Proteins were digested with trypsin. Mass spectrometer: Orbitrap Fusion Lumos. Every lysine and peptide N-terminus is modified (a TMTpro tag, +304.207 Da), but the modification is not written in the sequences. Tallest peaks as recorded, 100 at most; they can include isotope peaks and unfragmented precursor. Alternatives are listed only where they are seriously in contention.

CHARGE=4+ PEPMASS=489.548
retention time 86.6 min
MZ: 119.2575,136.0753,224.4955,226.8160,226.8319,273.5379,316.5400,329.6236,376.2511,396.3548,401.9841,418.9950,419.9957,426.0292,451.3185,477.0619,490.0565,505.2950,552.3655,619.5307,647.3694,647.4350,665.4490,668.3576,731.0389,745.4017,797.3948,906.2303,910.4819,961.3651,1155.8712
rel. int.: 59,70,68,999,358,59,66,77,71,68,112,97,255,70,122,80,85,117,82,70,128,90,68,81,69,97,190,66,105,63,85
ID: EAYELVAPILTK - secure, 99%
Elemental formula: C79[13C]14H153N15[15N]4O25
Theoretical neutral mass: 1954.1636 Da
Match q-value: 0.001
Neutral mass: 1954.163 Da
Fragment matches: 136.0753 Imm-Y, 451.3185 y1+, 505.2950 b2+, 552.3655 y2+, 647.4350 y3-H2O+, 665.4490 y3+, 668.3576 b3+, 797.3948 b4+, 910.4819 b5+